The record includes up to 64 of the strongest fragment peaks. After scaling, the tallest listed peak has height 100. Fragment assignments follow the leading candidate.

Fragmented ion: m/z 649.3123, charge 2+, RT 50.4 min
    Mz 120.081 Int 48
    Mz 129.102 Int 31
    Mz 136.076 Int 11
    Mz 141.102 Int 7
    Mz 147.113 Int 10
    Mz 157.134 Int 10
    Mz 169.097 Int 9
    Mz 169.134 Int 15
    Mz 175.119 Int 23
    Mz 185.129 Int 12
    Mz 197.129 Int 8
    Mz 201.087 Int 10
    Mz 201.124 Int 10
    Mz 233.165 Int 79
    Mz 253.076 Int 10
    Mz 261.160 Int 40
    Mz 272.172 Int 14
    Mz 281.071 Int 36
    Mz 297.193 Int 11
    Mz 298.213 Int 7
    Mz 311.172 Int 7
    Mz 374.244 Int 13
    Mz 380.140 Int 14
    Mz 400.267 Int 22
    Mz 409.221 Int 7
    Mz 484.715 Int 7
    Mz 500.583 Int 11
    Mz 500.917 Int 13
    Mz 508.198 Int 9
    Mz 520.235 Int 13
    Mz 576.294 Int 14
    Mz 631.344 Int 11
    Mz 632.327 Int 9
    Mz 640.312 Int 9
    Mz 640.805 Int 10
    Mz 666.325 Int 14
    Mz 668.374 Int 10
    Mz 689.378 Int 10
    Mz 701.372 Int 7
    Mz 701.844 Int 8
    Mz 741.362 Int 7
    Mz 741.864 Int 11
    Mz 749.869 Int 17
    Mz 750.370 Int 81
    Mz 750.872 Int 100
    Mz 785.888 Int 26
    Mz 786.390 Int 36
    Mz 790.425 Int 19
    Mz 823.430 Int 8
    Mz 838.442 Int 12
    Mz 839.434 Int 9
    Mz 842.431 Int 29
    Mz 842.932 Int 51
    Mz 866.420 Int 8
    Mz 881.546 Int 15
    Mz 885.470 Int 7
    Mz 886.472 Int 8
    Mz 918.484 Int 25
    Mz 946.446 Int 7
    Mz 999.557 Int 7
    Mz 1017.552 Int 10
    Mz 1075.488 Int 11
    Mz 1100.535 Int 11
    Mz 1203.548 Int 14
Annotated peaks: b2+ (281.071), y7+ (918.484), y1+ (175.119), y6+ (790.425), b3+ (380.140), y4+ (576.294), y5+ (689.378), a2+ (253.076), y8+ (1017.552), precursor-NH3++ (640.805), b4+ (508.198), precursor-H2O++ (640.312), b8-NH3+ (946.446)
Peptide: C[+39.9949]HVQTIQLC[+57.0215]R
Confidence: 0.75

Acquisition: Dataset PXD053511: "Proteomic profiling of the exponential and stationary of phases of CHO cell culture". The origin of the sample is Cricetulus griseus. Sample details: strain: CHO-K1GS (non-antibody producing); material: cell pellet; medium: CD FortiCHO with 4 mM L-glutamine; treatment: cycloheximide before harvest; dose: 100 µg/ml for 5 min; time: 96 h (exponential phase). Proteins were subjected to digestion with trypsin. Instrument and fragmentation method: Orbitrap Eclipse, HCD.